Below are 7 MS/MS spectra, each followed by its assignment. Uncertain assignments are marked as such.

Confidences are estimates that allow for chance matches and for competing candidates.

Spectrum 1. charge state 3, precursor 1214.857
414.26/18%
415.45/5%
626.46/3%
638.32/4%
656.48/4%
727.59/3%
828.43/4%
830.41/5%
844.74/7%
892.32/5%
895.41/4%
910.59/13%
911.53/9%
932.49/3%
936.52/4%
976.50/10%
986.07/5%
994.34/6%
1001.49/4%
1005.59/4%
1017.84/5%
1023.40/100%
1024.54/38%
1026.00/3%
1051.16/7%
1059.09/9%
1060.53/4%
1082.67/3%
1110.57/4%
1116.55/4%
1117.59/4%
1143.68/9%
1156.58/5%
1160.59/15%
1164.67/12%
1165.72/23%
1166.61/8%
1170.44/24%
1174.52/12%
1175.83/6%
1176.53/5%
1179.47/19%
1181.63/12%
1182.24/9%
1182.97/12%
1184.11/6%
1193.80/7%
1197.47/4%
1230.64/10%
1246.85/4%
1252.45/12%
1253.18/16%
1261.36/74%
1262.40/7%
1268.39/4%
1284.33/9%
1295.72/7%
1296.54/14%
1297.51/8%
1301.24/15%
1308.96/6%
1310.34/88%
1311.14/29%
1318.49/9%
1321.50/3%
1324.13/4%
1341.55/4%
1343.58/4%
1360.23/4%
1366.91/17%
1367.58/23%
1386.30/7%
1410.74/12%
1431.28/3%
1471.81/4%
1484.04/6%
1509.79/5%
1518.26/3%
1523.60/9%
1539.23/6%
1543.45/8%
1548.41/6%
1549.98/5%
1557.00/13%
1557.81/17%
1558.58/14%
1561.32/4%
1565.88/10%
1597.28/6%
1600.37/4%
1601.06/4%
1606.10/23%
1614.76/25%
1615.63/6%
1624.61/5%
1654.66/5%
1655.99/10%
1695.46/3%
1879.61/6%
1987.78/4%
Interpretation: LESHADASVIPQTS(+79.97)ENEVMIDGES(+79.97)DGNEIPLGK selected as M+1
Chance of being right: 0.50
Other candidates: LESHADASVIPQT(+79.97)SENEVMIDGES(+79.97)DGNEIPLGK selected as M+1 (prob. 0.25); LESHADASVIPQT(+79.97)SEN(+0.98)EVMIDGES(+79.97)DGNEIPLGK (prob. 0.10); something else (prob. 0.15)
What each peak is (top candidate):
- y4, 414.26
- y6, 656.48
- y12, 1295.72
- y14, 1523.60
- y23^2, 1310.34
- y24^2, 1366.91
- b9, 910.59
- b10, 1023.40
- b18, 1987.78
- b20^2, 1116.55
- y23-18^2, 1301.24
- y25-98^2, 1367.58
- y29-98^2, 1539.23
- b10-18, 1005.59
- b12-18, 1230.64
- b29-98^2, 1565.88
- y22^2 or y23-98^2, 1261.36
- y13 or y26-98^2, 1410.74
- b29-18^2 or b29-17^2, 1606.10
- p-98^3, 1182.24
- y4+i, 415.45
- b9+i, 911.53
- b10+i, 1024.54

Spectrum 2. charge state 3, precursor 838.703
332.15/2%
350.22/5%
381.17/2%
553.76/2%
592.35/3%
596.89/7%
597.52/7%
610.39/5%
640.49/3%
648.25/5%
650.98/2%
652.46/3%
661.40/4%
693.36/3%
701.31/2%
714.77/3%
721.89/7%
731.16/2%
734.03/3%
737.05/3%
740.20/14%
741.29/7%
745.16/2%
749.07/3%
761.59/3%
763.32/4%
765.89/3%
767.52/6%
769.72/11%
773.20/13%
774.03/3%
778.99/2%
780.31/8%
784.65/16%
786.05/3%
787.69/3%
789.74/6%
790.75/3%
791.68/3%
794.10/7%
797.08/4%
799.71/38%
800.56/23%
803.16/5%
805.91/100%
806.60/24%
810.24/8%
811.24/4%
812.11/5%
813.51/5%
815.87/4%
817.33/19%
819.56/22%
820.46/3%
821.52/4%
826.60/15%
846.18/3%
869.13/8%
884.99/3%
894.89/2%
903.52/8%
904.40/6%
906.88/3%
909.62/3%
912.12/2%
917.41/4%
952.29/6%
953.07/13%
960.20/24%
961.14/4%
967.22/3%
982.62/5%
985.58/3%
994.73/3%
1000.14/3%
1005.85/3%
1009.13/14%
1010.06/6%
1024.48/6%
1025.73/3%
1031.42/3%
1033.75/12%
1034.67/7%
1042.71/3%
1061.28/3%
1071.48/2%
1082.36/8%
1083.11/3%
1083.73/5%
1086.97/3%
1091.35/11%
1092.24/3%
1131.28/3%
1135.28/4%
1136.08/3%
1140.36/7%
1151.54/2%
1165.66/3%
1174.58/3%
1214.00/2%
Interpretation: M(+15.99)SDFLS(+79.97)GSLSAES(+79.97)PKSGPLVAEK selected as M+1
Chance of being right: 0.45
Other candidates: M(+15.99)SDFLSGSLS(+79.97)AES(+79.97)PKSGPLVAEK selected as M+1 (prob. 0.25); M(+15.99)SDFLSGSLSAES(+79.97)PKS(+79.97)GPLVAEK selected as M+1 (prob. 0.15); M(+15.99)SDFLS(+79.97)GSLSAESPKS(+79.97)GPLVAEK selected as M+1 (prob. 0.05)
Same sequence; the site is what is uncertain.
What each peak is (top candidate):
- y14^2, 740.20
- y17^2, 869.13
- y19^2, 1009.13
- b3, 350.22
- b5, 610.39
- y19-98^2, 960.20
- y20-98^2, 1033.75
- y21-98^2, 1091.35
- b19-98^2, 985.58
- p-98^3, 805.91

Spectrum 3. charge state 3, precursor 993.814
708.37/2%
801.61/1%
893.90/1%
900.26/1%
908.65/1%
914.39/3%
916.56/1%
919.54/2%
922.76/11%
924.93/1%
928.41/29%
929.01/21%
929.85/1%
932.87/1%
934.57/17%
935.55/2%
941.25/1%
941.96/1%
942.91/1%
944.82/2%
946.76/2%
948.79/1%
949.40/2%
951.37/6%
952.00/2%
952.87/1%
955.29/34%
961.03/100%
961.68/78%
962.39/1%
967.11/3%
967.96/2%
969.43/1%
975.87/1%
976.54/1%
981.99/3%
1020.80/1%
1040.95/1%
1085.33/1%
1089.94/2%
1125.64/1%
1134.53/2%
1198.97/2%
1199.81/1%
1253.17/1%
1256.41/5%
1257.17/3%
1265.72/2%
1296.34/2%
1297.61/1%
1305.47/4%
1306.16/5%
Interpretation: LRVVYVAPPRPPS(+79.97)PVREGSEEGSS(+79.97)PR selected as M+1
Chance of being right: 0.60
Other candidates: LRVVYVAPPRPPS(+79.97)PVREGSEEGS(+79.97)SPR selected as M+1 (prob. 0.15); LRVVYVAPPRPPSPVREGS(+79.97)EEGSS(+79.97)PR selected as M+1 (prob. 0.10); something else (prob. 0.15)
Same sequence; the site is what is uncertain.
What each peak is (top candidate):
- y8, 928.41
- y16^2, 914.39
- b13-98^2, 708.37
- p-98^3, 961.03

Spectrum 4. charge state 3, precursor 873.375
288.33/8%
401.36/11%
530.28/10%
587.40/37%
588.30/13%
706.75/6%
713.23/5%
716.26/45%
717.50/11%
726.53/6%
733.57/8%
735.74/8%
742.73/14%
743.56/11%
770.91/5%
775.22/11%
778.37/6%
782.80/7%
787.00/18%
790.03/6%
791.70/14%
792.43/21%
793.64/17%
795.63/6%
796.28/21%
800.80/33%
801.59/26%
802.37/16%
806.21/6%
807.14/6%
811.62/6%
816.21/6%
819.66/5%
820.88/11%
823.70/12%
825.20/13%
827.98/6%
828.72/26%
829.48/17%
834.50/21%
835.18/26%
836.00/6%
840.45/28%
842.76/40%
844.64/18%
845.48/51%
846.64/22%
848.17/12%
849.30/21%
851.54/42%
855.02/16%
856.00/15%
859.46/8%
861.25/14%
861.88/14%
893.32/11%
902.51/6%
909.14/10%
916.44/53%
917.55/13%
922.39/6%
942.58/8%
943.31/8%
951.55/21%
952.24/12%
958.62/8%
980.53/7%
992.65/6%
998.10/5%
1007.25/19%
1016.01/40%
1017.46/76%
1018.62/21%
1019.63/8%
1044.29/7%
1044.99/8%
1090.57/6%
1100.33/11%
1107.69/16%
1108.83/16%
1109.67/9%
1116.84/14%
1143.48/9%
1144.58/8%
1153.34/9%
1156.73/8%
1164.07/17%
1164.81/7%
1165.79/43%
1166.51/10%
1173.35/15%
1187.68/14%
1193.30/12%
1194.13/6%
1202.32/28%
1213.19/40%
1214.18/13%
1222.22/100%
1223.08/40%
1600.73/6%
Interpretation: DVGDC(+57.02)SS(+79.97)EGRATDGLTAEEGELIR selected as M+1
Chance of being right: 0.65
Other candidates: DVGDC(+57.02)S(+79.97)SEGRATDGLTAEEGELIR selected as M+1 (prob. 0.35)
Same sequence; the site is what is uncertain.
What each peak is (top candidate):
- y2, 288.33
- y3, 401.36
- y4, 530.28
- y5, 587.40
- y6, 716.26
- y7, 845.48
- y8, 916.44
- y9, 1017.46
- y11, 1187.68
- y15^2, 816.21
- y16^2, 844.64
- y17^2, 909.14
- y18^2, 992.65
- y21^3, 782.80
- y22^2, 1202.32
- b10, 1143.48
- b15, 1600.73
- b15^2, 800.80
- b16^2, 851.54
- b18^2, 951.55
- b19^2, 1016.01
- b20^2, 1044.29
- b21^2, 1108.83
- b22^2, 1165.79
- b23^2, 1222.22
- b13-18^2, 706.75
- b18-98^2, 902.51
- b23-18^2, 1213.19
- b16-18^2 or b16-17^2, 842.76
- y21^2 or b23-98^2, 1173.35
- p-98^3, 840.45
- y5+i, 588.30
- y7+i, 846.64
- y8+i, 917.55
- y9+i, 1018.62
- b10+i, 1144.58

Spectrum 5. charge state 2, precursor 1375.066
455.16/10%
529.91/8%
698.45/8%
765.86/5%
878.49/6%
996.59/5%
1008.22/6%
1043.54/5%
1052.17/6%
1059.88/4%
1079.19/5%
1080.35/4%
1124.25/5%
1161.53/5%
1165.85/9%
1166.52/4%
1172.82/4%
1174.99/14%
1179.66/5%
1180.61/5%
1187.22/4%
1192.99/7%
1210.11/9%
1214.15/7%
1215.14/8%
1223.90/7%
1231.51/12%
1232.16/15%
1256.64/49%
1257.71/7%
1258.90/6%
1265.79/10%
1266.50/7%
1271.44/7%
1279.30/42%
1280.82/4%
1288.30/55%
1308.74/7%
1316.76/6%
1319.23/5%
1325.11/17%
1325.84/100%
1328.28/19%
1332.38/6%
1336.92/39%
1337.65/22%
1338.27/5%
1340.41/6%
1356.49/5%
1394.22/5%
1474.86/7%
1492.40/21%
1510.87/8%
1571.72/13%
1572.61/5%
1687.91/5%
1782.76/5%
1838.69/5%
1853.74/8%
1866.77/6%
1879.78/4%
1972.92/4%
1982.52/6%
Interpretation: LTDASDYES(+79.97)DGEEPYSHELPMLLG selected as M+1
Chance of being right: 0.75
Other candidates: LTDAS(+79.97)DYESDGEEPYSHELPMLLG selected as M+1 (prob. 0.10); something else (prob. 0.15)
Same sequence; the site is what is uncertain.
What each peak is (top candidate):
- y9, 996.59
- y11, 1256.64
- y14, 1571.72
- y16, 1853.74
- y21^2, 1210.11
- b13, 1492.40
- b21^2, 1223.90
- b23^2, 1336.92
- y16-98^2, 878.49
- b21-18^2, 1215.14
- b22-98^2, 1231.51
- b23-98^2, 1288.30
- b23-18^2, 1328.28
- p-98^2, 1325.84
- y11+i, 1257.71
- y14+i, 1572.61

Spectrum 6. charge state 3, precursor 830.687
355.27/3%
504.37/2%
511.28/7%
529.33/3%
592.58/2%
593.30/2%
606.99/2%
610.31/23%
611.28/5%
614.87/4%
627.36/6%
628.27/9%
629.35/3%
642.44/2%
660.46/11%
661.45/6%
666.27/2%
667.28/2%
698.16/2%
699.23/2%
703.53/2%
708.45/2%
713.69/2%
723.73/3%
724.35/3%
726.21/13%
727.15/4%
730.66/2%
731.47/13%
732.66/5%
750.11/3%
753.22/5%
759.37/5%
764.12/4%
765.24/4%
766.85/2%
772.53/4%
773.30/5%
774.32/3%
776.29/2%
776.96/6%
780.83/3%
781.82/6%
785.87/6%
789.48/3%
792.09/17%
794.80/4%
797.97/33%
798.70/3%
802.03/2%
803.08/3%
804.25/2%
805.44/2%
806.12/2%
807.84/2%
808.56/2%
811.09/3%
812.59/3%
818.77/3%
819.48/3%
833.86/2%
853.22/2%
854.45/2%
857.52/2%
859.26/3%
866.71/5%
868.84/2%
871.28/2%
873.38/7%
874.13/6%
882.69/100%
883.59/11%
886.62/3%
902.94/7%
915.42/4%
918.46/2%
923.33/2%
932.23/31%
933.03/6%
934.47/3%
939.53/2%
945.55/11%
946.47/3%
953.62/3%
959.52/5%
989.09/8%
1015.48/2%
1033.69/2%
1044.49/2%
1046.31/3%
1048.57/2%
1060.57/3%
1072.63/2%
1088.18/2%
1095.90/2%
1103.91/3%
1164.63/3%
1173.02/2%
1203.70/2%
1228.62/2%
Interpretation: GSS(+79.97)SDIVPDRS(+79.97)PADDVAPVTDTK selected as M+1
Chance of being right: 0.45
Other candidates: GSSS(+79.97)DIVPDRS(+79.97)PADDVAPVTDTK selected as M+1 (prob. 0.35); GS(+79.97)SSDIVPDRS(+79.97)PADDVAPVTDTK selected as M+1 (prob. 0.15)
Same sequence; the site is what is uncertain.
What each peak is (top candidate):
- y6, 660.46
- y7, 731.47
- y9, 945.55
- y10, 1060.57
- y12^2, 614.87
- y16^2, 882.69
- y17^2, 932.23
- y21^2, 1173.02
- b6, 627.36
- b7, 726.21
- y6-18, 642.44
- b6-98, 529.33
- b7-98, 628.27
- p-98^3, 797.97
- b7-98+i, 629.35
- y6+i, 661.45
- b7+i, 727.15
- y7+i, 732.66
- y9+i, 946.47

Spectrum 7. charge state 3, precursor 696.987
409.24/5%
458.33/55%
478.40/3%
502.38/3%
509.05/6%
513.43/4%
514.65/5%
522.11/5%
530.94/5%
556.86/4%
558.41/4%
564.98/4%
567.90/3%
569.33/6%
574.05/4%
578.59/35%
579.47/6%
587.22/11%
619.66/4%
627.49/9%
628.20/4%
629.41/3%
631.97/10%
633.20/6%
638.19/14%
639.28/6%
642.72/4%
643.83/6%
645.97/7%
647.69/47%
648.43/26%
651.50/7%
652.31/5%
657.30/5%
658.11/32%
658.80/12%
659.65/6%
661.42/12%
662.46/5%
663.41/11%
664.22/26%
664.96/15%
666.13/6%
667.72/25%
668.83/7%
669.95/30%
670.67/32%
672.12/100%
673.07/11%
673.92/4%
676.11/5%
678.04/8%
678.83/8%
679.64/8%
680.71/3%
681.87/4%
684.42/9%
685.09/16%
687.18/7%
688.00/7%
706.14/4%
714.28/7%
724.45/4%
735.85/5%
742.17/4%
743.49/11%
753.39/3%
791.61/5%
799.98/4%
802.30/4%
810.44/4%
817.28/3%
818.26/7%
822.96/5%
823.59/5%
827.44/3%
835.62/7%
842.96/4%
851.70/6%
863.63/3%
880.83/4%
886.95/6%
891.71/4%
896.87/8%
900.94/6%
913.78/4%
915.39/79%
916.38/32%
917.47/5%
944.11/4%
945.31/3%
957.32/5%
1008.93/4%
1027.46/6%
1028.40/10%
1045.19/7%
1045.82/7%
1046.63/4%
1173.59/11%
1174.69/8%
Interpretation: SIKPNSSMNTLPSSSS(+79.97)SQR selected as M+1
Chance of being right: 0.20
Other candidates: SIKPNSSMNTLPSSS(+79.97)SSQR selected as M+1 (prob. 0.15); SIKPNSSMNTLPSSSSS(+79.97)QR selected as M+1 (prob. 0.10); SIKPNSSMNTLPS(+79.97)SSSSQR selected as M+1 (prob. 0.05); something else (prob. 0.50)
Same sequence; the site is what is uncertain.
What each peak is (top candidate):
- y7, 818.26
- y8, 915.39
- y8^2, 458.33
- y9, 1028.40
- y18^3, 667.72
- b11, 1173.59
- b11^2, 587.22
- b13^2, 679.64
- b11-18^2, 578.59
- b6 or b12-17^2, 627.49
- p-98^3, 664.22
- y8+i, 916.38
- b11+i, 1174.69

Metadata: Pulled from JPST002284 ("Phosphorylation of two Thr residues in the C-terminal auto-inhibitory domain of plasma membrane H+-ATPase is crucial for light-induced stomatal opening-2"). The specimen is from Arabidopsis thaliana. Protein cleavage by trypsin. The spectra were recorded on LTQ Orbitrap. Low-resolution MS/MS; allow 0.5 m/z on fragment masses.